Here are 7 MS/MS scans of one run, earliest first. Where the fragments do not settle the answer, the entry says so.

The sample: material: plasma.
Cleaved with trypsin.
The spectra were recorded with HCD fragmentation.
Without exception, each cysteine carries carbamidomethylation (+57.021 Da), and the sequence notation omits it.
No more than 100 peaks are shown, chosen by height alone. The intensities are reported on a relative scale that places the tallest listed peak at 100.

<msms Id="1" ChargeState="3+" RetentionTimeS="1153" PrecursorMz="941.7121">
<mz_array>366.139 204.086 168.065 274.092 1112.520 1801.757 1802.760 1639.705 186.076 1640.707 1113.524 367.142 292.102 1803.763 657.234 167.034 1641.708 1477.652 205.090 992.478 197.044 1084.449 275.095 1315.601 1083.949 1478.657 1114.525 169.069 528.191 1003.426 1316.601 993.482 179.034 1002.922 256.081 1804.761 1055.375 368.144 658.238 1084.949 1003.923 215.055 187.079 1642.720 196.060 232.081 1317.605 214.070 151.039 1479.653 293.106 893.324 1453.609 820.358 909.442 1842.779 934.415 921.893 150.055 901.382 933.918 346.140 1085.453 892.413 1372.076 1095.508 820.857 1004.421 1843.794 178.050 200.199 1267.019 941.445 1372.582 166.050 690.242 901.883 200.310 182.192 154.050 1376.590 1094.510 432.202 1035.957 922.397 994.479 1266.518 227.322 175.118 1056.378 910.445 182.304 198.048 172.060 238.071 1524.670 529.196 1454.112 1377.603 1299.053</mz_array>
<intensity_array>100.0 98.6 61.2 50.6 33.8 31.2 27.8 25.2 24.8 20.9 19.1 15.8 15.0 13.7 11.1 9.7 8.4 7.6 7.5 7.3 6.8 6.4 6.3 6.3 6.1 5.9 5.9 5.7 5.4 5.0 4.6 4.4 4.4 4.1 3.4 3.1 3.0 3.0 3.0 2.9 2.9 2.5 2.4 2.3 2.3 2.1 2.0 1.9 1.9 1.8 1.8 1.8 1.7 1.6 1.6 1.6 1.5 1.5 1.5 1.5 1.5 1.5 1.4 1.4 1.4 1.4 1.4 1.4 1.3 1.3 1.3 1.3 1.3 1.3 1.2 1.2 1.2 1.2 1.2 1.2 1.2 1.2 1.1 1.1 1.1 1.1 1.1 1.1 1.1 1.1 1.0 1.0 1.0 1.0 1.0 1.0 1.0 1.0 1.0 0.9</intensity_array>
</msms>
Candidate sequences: none found

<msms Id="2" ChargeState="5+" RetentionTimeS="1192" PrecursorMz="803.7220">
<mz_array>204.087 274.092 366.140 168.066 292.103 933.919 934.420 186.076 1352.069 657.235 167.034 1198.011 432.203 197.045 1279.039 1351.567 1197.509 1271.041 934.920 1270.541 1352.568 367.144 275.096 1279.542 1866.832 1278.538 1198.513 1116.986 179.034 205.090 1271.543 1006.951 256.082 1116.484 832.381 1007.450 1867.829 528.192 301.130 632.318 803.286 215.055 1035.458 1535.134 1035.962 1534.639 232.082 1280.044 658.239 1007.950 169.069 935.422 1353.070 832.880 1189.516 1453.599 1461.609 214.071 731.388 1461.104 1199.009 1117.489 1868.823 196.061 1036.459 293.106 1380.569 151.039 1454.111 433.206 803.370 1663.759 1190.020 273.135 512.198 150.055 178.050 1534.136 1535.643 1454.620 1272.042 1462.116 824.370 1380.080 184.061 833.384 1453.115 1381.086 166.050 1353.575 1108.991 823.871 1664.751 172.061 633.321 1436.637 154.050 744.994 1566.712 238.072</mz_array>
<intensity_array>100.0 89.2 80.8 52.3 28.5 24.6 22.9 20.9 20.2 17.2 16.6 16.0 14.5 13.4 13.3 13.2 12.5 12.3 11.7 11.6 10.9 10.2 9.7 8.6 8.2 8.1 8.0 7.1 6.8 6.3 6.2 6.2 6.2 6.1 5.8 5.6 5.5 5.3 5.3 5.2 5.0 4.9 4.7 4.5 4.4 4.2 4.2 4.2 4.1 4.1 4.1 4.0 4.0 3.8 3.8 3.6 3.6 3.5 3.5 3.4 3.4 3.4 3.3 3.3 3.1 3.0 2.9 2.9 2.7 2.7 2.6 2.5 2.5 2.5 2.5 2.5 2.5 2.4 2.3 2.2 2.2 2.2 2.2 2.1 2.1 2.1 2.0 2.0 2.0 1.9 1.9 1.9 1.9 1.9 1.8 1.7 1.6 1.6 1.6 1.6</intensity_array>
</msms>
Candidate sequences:
#1 HYTN[Glycan:HexNAc4Hex5Fuc1NeuAc2]SSQDVTVPCR: high, 90%
Peaks accounted for: 168.066 [ox HexNAc-2H2O], 169.069 [ox HexNAc-2H2O isotope], 186.076 [ox HexNAc-H2O], 204.087 [ox HexNAc], 205.090 [ox HexNAc isotope], 273.135 [a2], 274.092 [ox NeuAc-H2O], 275.096 [ox NeuAc-H2O isotope], 292.103 [ox NeuAc], 293.106 [ox NeuAc isotope], 301.130 [b2], 366.140 [ox HexHexNAc], 367.144 [ox HexHexNAc isotope], 432.203 [y3], 433.206 [y3 isotope], 512.198 [ox HexHexNAcFuc], 528.192 [ox Hex2HexNAc], 632.318 [y5], 633.321 [y5 isotope], 657.235 [ox HexHexNAcNeuAc], 658.239 [ox HexHexNAcNeuAc isotope], 731.388 [y6], 832.381 [Y0++], 832.880 [Y0++ isotope], 833.384 [Y0++ 2nd isotope], 933.919 [Y1++], 934.420 [Y1++ isotope], 934.920 [Y1++ 2nd isotope], 935.422 [Y1++ 3rd isotope], 1006.951 [Y1+Fuc++], 1007.450 [Y1+Fuc++ isotope], 1007.950 [Y1+Fuc++ 2nd isotope], 1035.458 [Y2++], 1035.962 [Y2++ isotope], 1036.459 [Y2++ 2nd isotope], 1116.484 [Y3++], 1116.986 [Y3++ isotope], 1117.489 [Y3++ 2nd isotope], 1197.509 [Y4++], 1198.011 [Y4++ isotope], 1198.513 [Y4++ 2nd isotope], 1199.009 [Y4++ 3rd isotope], 1278.538 [Y5++], 1279.039 [Y5++ isotope], 1279.542 [Y5++ 2nd isotope], 1280.044 [Y5++ 3rd isotope], 1663.759 [Y0], 1664.751 [Y0 isotope], 1866.832 [Y1], 1867.829 [Y1 isotope], 1868.823 [Y1 2nd isotope]

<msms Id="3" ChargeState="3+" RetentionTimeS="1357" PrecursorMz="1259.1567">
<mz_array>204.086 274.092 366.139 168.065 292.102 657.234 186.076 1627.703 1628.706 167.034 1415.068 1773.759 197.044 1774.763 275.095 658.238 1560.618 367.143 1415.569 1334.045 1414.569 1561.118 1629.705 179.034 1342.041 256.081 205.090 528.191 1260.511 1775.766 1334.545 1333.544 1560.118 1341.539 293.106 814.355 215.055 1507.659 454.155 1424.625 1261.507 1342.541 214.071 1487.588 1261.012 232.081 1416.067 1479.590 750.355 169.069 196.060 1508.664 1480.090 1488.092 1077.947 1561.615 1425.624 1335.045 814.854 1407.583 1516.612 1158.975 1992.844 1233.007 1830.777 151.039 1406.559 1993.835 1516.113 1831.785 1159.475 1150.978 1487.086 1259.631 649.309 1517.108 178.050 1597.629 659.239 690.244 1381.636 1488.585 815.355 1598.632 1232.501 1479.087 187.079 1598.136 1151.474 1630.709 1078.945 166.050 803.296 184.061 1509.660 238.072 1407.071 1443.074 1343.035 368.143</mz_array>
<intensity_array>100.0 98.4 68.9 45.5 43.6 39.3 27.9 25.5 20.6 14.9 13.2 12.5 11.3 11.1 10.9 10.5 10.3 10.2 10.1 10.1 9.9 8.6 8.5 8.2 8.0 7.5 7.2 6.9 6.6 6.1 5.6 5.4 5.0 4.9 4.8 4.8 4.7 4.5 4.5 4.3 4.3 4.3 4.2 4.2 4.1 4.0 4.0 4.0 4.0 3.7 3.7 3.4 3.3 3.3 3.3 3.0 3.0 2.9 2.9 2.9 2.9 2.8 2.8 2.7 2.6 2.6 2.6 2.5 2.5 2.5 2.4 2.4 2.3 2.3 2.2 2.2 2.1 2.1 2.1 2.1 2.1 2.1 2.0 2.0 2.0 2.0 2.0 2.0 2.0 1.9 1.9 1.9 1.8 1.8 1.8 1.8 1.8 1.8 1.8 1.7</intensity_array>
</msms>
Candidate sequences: no peptide assigned

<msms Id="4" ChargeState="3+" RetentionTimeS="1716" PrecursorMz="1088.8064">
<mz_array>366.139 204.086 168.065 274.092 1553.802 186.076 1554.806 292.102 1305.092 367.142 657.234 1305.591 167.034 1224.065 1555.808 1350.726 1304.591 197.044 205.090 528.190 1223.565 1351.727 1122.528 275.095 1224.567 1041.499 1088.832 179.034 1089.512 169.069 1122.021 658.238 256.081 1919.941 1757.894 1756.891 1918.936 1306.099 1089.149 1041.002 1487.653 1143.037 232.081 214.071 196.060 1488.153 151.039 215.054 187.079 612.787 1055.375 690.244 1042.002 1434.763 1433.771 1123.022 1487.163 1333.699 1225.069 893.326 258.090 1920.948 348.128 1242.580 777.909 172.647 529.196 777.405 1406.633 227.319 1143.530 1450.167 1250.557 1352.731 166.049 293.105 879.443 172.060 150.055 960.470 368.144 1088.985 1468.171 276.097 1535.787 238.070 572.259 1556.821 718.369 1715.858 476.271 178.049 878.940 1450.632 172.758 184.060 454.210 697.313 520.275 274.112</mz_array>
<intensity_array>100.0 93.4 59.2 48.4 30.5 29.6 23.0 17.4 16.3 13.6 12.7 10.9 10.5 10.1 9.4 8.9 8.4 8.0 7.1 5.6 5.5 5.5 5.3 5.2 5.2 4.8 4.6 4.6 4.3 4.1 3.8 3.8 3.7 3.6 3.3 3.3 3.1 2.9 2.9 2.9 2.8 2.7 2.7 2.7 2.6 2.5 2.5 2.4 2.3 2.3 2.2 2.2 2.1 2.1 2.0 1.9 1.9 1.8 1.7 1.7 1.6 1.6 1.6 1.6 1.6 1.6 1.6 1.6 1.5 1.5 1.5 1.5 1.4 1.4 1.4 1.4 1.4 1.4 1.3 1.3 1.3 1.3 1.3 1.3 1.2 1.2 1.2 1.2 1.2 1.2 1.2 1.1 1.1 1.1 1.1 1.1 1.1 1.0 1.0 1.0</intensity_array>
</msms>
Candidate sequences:
#1 VYSGILN[Glycan:HexNAc4Hex5NeuAc1]QSEIK: high, 90%
Peaks accounted for: 168.065 [ox HexNAc-2H2O], 169.069 [ox HexNAc-2H2O isotope], 186.076 [ox HexNAc-H2O], 187.079 [ox HexNAc-H2O isotope], 204.086 [ox HexNAc], 205.090 [ox HexNAc isotope], 274.092 [ox NeuAc-H2O], 275.095 [ox NeuAc-H2O isotope], 276.097 [ox NeuAc-H2O 2nd isotope], 292.102 [ox NeuAc], 293.105 [ox NeuAc isotope], 366.139 [ox HexHexNAc], 367.142 [ox HexHexNAc isotope], 368.144 [ox HexHexNAc 2nd isotope], 476.271 [y4], 520.275 [b5], 528.190 [ox Hex2HexNAc], 529.196 [ox Hex2HexNAc isotope], 657.234 [ox HexHexNAcNeuAc], 658.238 [ox HexHexNAcNeuAc isotope], 718.369 [y6], 777.405 [Y1++], 777.909 [Y1++ isotope], 878.940 [Y2++], 879.443 [Y2++ isotope], 1041.002 [Y4++], 1041.499 [Y4++ isotope], 1042.002 [Y4++ 2nd isotope], 1122.021 [Y5++], 1122.528 [Y5++ isotope], 1123.022 [Y5++ 2nd isotope], 1350.726 [Y0], 1351.727 [Y0 isotope], 1352.731 [Y0 2nd isotope], 1553.802 [Y1], 1554.806 [Y1 isotope], 1555.808 [Y1 2nd isotope], 1556.821 [Y1 3rd isotope], 1756.891 [Y2], 1757.894 [Y2 isotope], 1918.936 [Y3], 1919.941 [Y3 isotope], 1920.948 [Y3 2nd isotope]

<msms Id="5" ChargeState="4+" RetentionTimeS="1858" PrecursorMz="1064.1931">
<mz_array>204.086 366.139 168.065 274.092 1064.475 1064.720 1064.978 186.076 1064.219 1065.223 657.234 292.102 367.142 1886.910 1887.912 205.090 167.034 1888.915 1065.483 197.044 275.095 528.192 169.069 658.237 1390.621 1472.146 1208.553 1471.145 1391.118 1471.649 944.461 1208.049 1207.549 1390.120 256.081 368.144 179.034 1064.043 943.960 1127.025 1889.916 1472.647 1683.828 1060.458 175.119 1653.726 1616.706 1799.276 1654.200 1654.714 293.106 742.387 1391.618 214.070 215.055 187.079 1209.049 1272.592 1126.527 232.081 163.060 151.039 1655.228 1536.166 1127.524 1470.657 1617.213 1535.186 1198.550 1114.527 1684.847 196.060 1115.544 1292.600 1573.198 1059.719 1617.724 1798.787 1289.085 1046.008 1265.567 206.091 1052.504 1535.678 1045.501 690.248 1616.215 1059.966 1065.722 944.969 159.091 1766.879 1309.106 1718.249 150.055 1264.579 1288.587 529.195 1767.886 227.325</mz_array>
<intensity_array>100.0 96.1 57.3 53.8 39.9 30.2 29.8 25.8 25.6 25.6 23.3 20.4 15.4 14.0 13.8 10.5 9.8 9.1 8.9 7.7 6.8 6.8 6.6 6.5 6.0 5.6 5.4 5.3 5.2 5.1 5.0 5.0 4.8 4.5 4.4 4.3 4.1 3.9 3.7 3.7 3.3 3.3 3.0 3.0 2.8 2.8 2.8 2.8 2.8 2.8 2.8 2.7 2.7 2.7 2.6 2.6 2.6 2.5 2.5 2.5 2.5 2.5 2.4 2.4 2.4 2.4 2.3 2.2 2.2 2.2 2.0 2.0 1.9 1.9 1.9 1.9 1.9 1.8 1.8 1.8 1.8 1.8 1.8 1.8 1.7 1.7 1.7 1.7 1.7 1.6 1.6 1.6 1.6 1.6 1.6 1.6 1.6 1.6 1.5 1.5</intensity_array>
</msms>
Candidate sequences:
#1 LAN[Glycan:HexNAc5Hex6NeuAc2]LTQGEDQYYLR: high, 90%
Peaks accounted for: 168.065 [ox HexNAc-2H2O], 169.069 [ox HexNAc-2H2O isotope], 175.119 [y1], 186.076 [ox HexNAc-H2O], 187.079 [ox HexNAc-H2O isotope], 204.086 [ox HexNAc], 205.090 [ox HexNAc isotope], 206.091 [ox HexNAc 2nd isotope], 274.092 [ox NeuAc-H2O], 275.095 [ox NeuAc-H2O isotope], 292.102 [ox NeuAc], 293.106 [ox NeuAc isotope], 366.139 [ox HexHexNAc], 367.142 [ox HexHexNAc isotope], 368.144 [ox HexHexNAc 2nd isotope], 528.192 [ox Hex2HexNAc], 529.195 [ox Hex2HexNAc isotope], 657.234 [ox HexHexNAcNeuAc], 658.237 [ox HexHexNAcNeuAc isotope], 742.387 [y5], 943.960 [Y1++], 944.461 [Y1++ isotope], 944.969 [Y1++ 2nd isotope], 1045.501 [Y2++], 1046.008 [Y2++ isotope], 1052.504 [b10-H2O], 1126.527 [Y3++], 1127.025 [Y3++ isotope], 1127.524 [Y3++ 2nd isotope], 1207.549 [Y4++], 1208.049 [Y4++ isotope], 1208.553 [Y4++ 2nd isotope], 1209.049 [Y4++ 3rd isotope], 1272.592 [y10], 1288.587 [Y5++], 1289.085 [Y5++ isotope], 1683.828 [Y0], 1886.910 [Y1], 1887.912 [Y1 isotope], 1888.915 [Y1 2nd isotope], 1889.916 [Y1 3rd isotope]

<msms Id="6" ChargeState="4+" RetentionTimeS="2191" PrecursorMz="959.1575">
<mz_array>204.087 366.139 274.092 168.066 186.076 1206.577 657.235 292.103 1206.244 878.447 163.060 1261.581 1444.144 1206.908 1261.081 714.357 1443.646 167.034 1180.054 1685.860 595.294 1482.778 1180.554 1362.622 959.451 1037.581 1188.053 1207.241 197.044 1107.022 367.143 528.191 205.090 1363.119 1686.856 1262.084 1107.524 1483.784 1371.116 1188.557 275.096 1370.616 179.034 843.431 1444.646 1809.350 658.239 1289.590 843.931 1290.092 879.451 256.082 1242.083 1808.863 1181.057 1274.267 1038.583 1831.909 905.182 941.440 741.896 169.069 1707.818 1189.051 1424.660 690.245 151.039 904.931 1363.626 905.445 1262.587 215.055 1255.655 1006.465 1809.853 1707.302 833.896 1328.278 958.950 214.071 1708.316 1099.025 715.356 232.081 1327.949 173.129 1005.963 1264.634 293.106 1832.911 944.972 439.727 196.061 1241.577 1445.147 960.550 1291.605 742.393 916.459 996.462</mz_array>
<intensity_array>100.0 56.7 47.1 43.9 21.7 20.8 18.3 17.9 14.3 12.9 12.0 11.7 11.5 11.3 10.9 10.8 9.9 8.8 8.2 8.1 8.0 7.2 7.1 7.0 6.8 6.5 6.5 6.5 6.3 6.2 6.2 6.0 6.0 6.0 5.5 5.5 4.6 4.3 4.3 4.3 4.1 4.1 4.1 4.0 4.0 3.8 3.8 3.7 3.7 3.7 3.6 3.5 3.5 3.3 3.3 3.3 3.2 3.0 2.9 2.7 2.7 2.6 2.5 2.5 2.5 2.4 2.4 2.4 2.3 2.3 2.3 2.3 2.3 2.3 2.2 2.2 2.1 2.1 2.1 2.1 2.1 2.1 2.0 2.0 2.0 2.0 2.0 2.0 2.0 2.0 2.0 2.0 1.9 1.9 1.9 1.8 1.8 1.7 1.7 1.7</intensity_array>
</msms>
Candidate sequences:
#1 N[Glycan:HexNAc4Hex5Fuc1NeuAc2]LSMPLLPADFHK: high, 90%
Peaks accounted for: 168.066 [ox HexNAc-2H2O], 169.069 [ox HexNAc-2H2O isotope], 186.076 [ox HexNAc-H2O], 204.087 [ox HexNAc], 205.090 [ox HexNAc isotope], 274.092 [ox NeuAc-H2O], 275.096 [ox NeuAc-H2O isotope], 292.103 [ox NeuAc], 293.106 [ox NeuAc isotope], 366.139 [ox HexHexNAc], 367.143 [ox HexHexNAc isotope], 528.191 [ox Hex2HexNAc], 657.235 [ox HexHexNAcNeuAc], 658.239 [ox HexHexNAcNeuAc isotope], 714.357 [y6], 715.356 [y6 isotope], 741.896 [Y0++], 742.393 [Y0++ isotope], 843.431 [Y1++], 843.931 [Y1++ isotope], 916.459 [Y1+Fuc++], 944.972 [Y2++], 1037.581 [y9], 1038.583 [y9 isotope], 1107.022 [Y4++], 1107.524 [Y4++ isotope], 1188.053 [Y5++], 1188.557 [Y5++ isotope], 1189.051 [Y5++ 2nd isotope], 1255.655 [y11], 1482.778 [Y0], 1483.784 [Y0 isotope], 1685.860 [Y1], 1686.856 [Y1 isotope], 1831.909 [Y1+Fuc], 1832.911 [Y1+Fuc isotope]

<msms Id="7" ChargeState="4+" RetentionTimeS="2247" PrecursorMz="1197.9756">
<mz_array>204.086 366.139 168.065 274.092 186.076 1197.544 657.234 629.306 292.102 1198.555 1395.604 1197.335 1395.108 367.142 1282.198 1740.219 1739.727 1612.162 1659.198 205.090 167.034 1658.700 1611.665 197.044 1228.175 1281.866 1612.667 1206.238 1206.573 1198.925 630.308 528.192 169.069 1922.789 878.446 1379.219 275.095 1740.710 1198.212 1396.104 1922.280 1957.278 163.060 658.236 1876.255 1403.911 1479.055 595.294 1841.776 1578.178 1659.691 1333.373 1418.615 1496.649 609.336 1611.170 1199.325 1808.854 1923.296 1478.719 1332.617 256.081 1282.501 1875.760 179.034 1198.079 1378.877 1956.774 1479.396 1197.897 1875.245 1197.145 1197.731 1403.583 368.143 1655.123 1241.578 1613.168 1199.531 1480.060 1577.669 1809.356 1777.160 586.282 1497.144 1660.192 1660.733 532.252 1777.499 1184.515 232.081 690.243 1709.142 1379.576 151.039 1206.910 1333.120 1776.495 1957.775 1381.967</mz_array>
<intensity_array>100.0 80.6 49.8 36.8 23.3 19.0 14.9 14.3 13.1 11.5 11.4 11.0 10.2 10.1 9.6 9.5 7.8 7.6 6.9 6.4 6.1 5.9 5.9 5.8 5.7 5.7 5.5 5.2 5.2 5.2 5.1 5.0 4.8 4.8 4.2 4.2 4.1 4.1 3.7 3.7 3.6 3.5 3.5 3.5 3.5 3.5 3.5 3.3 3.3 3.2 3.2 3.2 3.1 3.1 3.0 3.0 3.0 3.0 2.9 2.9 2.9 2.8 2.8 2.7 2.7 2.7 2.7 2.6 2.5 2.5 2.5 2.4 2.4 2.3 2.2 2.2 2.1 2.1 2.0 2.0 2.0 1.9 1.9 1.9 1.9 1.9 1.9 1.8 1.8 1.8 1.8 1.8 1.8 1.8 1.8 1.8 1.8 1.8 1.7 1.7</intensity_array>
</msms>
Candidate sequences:
#1 SPYEMFGDEEVMCLNGNWTEPPQCK with an N-glycan of about 1769 Da, composition not settled, taking the precursor as the M+2 isotope peak: high, 90%
Peaks accounted for: 168.065 [ox HexNAc-2H2O], 169.069 [ox HexNAc-2H2O isotope], 186.076 [ox HexNAc-H2O], 204.086 [ox HexNAc], 205.090 [ox HexNAc isotope], 366.139 [ox HexHexNAc], 367.142 [ox HexHexNAc isotope], 368.143 [ox HexHexNAc 2nd isotope], 528.192 [ox Hex2HexNAc], 532.252 [y4], 629.306 [y5], 630.308 [y5 isotope], 1611.170 [Y1++], 1611.665 [Y1++ isotope], 1612.162 [Y1++ 2nd isotope], 1612.667 [Y1++ 3rd isotope]